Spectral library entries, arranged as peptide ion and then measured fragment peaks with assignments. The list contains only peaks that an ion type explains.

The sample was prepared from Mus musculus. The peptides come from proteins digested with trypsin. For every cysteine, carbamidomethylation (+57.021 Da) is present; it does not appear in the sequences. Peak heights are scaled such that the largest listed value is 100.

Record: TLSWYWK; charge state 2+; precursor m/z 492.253
```
129.102 (7) = y1-H2O+
130.086 (4) = y1-NH3+
136.076 (52) = imm Y
147.113 (9) = y1+
159.091 (10) = imm W
187.144 (100) = a2+
215.139 (13) = b2+
246.124 (5) = int SW-CO
274.118 (21) = int SW
316.166 (4) = y2-NH3+
322.153 (4) = int WY-CO
333.192 (24) = y2+
350.149 (6) = int WY
437.181 (11) = int SWY
496.256 (15) = y3+
682.330 (5) = y4+
769.366 (31) = y5+
```
Conf.: 0.99

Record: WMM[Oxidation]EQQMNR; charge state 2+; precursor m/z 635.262
```
159.091 (100) = imm W
175.119 (92) = y1+
289.161 (22) = y2+
290.132 (49) = a2+
420.201 (27) = y3+
548.263 (50) = y4+
676.319 (44) = y5+
805.361 (70) = y6+
888.398 (98) = y7-CH4SO+
952.397 (62) = y7+
1019.438 (58) = y8-CH4SO+
```
Conf.: 0.99

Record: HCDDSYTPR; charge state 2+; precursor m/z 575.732
```
110.072 (100) = imm H
175.119 (40) = y1+
255.144 (11) = y2-NH3+
298.098 (16) = b2+
623.314 (19) = y5+
738.341 (12) = y6+
853.368 (25) = y7+
1013.398 (51) = y8+
```
Conf.: 0.99

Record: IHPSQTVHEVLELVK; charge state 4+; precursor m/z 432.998
```
102.055 (21) = imm E
110.072 (47) = imm H
129.102 (30) = y1-H2O+
130.086 (33) = y1-NH3+
147.113 (53) = y1+
223.155 (16) = a2+
246.181 (30) = y2+
251.150 (100) = b2+
359.264 (21) = y3+
470.297 (18) = y4-H2O+
483.785 (13) = y8++
488.309 (23) = y4+
506.746 (10) = b9-NH3++
515.260 (21) = b9++
829.505 (8) = y7+
```
Conf.: 0.99

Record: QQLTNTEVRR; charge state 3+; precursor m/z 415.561
```
101.071 (19) = a1+
102.055 (26) = imm E
112.087 (12) = imm R-NH3
175.119 (84) = y1+
215.648 (23) = y3++
229.130 (12) = a2+
239.113 (12) = b2-H2O+
240.097 (28) = b2-NH3+
330.690 (14) = y5++
387.715 (28) = y6++
409.558 (100) = p-H2O+++
438.238 (85) = y7++
494.780 (97) = y8++
550.299 (23) = y9-NH3++
```
Conf.: 0.99